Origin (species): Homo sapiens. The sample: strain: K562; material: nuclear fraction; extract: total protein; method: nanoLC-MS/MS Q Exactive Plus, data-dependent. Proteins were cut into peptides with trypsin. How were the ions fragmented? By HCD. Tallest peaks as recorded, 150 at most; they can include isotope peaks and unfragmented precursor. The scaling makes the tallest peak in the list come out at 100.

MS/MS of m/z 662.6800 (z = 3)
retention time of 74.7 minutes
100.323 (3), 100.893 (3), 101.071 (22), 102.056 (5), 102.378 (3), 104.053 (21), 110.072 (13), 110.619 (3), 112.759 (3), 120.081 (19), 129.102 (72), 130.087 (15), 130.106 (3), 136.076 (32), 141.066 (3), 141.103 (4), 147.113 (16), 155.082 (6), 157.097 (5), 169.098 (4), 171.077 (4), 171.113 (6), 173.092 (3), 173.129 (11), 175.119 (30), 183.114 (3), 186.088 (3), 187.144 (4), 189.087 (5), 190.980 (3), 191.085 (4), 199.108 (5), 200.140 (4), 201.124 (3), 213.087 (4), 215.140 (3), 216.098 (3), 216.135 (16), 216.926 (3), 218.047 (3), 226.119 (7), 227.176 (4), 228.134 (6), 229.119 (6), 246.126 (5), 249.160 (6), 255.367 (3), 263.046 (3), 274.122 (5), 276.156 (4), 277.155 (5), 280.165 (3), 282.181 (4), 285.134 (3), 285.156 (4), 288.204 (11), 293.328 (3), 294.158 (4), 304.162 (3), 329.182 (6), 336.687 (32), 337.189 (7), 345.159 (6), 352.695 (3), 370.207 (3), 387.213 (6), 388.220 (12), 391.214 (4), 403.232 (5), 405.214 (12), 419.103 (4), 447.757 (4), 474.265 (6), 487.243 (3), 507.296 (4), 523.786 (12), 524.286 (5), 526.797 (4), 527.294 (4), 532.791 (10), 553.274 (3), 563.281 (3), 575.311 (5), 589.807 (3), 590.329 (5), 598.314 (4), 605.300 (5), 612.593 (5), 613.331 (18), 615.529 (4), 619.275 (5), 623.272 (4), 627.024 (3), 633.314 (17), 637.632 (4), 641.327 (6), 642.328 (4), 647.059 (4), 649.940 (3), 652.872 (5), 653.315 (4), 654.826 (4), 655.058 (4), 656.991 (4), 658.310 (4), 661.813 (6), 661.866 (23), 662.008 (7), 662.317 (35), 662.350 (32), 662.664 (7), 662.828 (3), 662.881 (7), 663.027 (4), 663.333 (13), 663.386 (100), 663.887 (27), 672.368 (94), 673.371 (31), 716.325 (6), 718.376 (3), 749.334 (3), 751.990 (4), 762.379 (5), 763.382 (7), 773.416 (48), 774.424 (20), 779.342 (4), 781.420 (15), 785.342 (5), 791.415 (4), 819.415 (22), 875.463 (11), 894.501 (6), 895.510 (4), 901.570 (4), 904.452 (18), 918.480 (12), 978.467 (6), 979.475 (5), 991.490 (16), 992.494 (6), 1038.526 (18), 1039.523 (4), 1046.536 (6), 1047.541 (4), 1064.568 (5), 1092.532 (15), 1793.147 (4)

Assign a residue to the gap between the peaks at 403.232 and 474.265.
The match is alanine (A): gap 71.033, residue mass 71.037.

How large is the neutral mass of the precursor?
Using (m/z − 1.00728) × 3, the mass is 1985.018 Da.

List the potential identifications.
SKATPGAPALTSMTPTAVER [99%]

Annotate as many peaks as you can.
102.056 = Imm-E, 104.053 = Imm-M, 141.103 = int. AP-CO, 155.082 = int. PG, 169.098 = int. AP, 171.077 = int. TS-H2O, 171.113 = int. AV, 173.092 = int. AT, 175.119 = y1+, 187.144 = int. LT-CO, 189.087 = int. TS, 199.108 = b2-NH3+, 200.140 = int. KA, 201.124 = int. VE-CO, 215.140 = int. LT, 216.135 = b2+, 226.119 = int. PGA, 229.119 = int. VE, 282.181 = int. PAL, 304.162 = y2+, 336.687 = y6++, 337.189 = y6++ iso1, 370.207 = b4-H2O+, 387.213 = y7++, 388.220 = b4+, 391.214 = b9++, 403.232 = y3+, 447.757 = b10++, 474.265 = y4+, 487.243 = y9-H2O++, 507.296 = int. PGAPAL, 532.791 = b12-H2O++, 575.311 = y5+, 598.314 = b13-H2O++, 613.331 = b7+, 672.368 = y6+, 673.371 = y6+ iso1, 773.416 = y7+, 774.424 = y7+ iso1, 781.420 = b9+, 894.501 = b10+, 895.510 = b10+ iso1, 904.452 = y8+, 991.490 = y9+, 992.494 = y9+ iso1, 1064.568 = b12-H2O+, 1092.532 = y10+

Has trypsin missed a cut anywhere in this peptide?
1 altogether: after K2.

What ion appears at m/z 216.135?
What appears at m/z 216.135 is b2+, namely the first 2 residues (SK), charge 1+.